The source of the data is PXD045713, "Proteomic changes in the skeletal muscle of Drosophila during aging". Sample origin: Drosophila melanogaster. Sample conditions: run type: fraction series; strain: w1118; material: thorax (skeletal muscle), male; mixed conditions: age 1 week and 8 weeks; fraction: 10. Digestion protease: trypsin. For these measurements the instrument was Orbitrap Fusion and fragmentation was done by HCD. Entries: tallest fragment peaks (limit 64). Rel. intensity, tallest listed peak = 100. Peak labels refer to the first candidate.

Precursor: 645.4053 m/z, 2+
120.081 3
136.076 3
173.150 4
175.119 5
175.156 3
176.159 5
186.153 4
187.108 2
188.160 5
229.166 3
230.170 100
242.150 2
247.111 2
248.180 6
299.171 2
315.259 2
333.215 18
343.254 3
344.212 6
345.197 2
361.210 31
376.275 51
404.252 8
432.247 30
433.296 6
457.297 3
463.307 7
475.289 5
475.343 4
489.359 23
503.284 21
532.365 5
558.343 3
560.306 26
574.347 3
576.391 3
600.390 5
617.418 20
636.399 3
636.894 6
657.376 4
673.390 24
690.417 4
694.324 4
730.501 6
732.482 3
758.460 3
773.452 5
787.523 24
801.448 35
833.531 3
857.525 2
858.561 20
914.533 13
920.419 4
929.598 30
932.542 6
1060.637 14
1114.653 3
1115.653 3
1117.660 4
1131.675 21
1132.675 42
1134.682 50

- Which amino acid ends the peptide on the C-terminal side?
  Lysine, i.e. K.

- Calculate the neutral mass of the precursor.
  Multiplying (m/z − 1.00728) by 2 gives a neutral mass of 1288.796 Da.

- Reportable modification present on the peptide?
  Yes, specifically a TMT 6/10/11-plex tag on the N-terminus and a TMT 6/10/11-plex tag on K8.

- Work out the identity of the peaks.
  376.275 [y1 +K[TMT6plex]], 489.359 [y2 +L], 617.418 [y3 +Q], 730.501 [y4 +L], 787.523 [y5 +G], 858.561 [y6 +A], 929.598 [y7 +A], 361.210 [b1 +[TMT6plex]-M], 432.247 [b2 +A], 503.284 [b3 +A], 560.306 [b4 +G], 673.390 [b5 +L], 801.448 [b6 +Q], 914.533 [b7 +L], 600.390 [y3-NH3], 333.215 [a1], 404.252 [a2], 475.289 [a3], 773.452 [a6], 636.399 [precursor-H2O++], 636.894 [precursor-NH3++], 242.150 [internal LQ], 299.171 [internal GLQ], 230.170 [cleaved tag]

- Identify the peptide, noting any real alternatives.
  [TMT6plex]-MAAGLQLK[TMT6plex] (99%)

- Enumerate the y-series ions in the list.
  y1, y2, y3, y4, y5, y6 and y7.

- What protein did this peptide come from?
  Importin subunit beta (Fs(2)Ket, O18388), residues 61 to 68.